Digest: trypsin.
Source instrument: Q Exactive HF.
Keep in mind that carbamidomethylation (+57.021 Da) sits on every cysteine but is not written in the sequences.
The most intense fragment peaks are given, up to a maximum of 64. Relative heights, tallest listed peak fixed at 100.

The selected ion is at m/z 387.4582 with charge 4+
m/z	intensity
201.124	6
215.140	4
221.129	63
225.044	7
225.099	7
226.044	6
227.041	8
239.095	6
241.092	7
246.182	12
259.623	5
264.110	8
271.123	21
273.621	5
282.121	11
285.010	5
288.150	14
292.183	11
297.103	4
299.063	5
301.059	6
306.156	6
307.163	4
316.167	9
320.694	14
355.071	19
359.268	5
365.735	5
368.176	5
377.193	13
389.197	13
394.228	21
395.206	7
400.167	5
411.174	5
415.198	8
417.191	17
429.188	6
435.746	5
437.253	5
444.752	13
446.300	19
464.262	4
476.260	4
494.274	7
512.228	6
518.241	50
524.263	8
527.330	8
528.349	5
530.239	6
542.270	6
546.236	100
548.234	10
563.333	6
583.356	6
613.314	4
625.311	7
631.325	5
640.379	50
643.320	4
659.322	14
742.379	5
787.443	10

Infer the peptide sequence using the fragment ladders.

From precursor m/z 387.4582 and charge 4+, the neutral mass comes to 1545.804 Da.

y ladder, read from the C-terminal end, beginning with water plus a proton (19.018):
y2 246.182: +227.164 = a gap consistent with K + V
y3 359.268: +113.086 = L/I
y4 446.300: +87.032 = S
y5 583.356: +137.056 = H
y6 640.379: +57.023 = G
y7 787.443: +147.064 = F
End of the y ladder to MH+: 759.37 = a gap, left open

Take a proton (1.007) as the start and read the b series from the N-terminus:
b2 288.150: +287.143 = a gap consistent with M + R, or T + W
b3 417.191: +129.041 = E
b4 546.236: +129.045 = E
b5 659.322: +113.086 = L/I

Joining the ladders at b 659.322 and y 787.443: 101.05 = T

Partial sequence: [287.143 Da]EELTFGHSL[227.164 Da]. L stands for leucine or isoleucine, which have the same mass.

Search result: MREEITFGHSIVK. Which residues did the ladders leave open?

- MR: calculated 287.142, observed 287.143
- VK: calculated 227.163, observed 227.164
The peptide's calculated mass is 1545.797 Da.

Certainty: 99%
Assigned peaks: 546.236 is b4 | 640.379 is y6 | 518.241 is a4 | 271.123 is b2-NH3 | 394.228 is y7²⁺ | 446.300 is y4 | 417.191 is b3 | 288.150 is b2 | 320.694 is y6²⁺ | 659.322 is b5 | 444.752 is y8²⁺ | 389.197 is a3 | 246.182 is y2 | 282.121 is int(GHS) | 292.183 is y5²⁺ | 787.443 is y7 | 264.110 is int(GHS-H2O) | 395.206 is int(GHSI) | 225.099 is int(HS) | 201.124 is int(SI) | 583.356 is y5 | 429.188 is int(FGHS) | 273.621 is b4²⁺ | 631.325 is a5 | 435.746 is y8-H2O²⁺ | 437.253 is int(HSIV) | 400.167 is b3-NH3 | 359.268 is y3 | 215.140 is y4-NH3²⁺